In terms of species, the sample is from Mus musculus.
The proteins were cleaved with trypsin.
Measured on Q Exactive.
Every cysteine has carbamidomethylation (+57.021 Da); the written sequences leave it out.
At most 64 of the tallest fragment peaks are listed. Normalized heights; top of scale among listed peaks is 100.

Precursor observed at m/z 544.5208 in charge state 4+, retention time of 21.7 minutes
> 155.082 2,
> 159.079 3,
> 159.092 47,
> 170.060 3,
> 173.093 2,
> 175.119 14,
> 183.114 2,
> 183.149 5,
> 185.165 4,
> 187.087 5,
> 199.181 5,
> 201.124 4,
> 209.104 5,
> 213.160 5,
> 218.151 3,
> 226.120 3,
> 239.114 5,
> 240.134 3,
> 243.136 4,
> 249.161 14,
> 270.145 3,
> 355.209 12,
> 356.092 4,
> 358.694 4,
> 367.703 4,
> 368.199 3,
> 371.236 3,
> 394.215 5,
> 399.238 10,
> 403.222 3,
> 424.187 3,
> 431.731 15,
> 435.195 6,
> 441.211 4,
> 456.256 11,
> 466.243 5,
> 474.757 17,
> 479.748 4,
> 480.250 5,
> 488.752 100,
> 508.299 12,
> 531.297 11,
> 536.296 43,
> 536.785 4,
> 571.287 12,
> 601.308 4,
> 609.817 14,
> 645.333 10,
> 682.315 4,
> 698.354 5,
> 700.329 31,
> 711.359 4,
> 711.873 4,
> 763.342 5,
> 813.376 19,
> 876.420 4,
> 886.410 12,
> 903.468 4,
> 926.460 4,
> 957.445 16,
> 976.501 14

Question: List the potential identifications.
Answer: RIEHPTAGNIEAWEDTHAK
How sure: 0.99

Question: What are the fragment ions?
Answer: 155.082 -> internal TA-H2O, 159.092 -> imm. W, 173.093 -> internal TA, 201.124 -> y2-NH3, 209.104 -> internal HA, 218.151 -> y2, 239.114 -> internal TH, 243.136 -> internal IE, 270.145 -> internal PTA, 355.209 -> y3, 358.694 -> b6-H2O++, 367.703 -> b6++, 394.215 -> b7-H2O++, 399.238 -> b3, 403.222 -> b7++, 431.731 -> b8++, 435.195 -> y7-NH3++, 441.211 -> internal PTAGN, 456.256 -> y4, 479.748 -> b9-H2O++, 488.752 -> b9++, 508.299 -> a4, 536.296 -> b4, 536.785 -> b10-NH3++, 571.287 -> y5, 601.308 -> b11-NH3++, 609.817 -> b11++, 645.333 -> b12++, 682.315 -> y6-H2O, 700.329 -> y6, 886.410 -> y7, 957.445 -> y8, 976.501 -> b9

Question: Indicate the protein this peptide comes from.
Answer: Neurofibromin (Nf1, Q04690), residues 767 to 785.

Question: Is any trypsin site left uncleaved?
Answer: 1 skipped, after R1.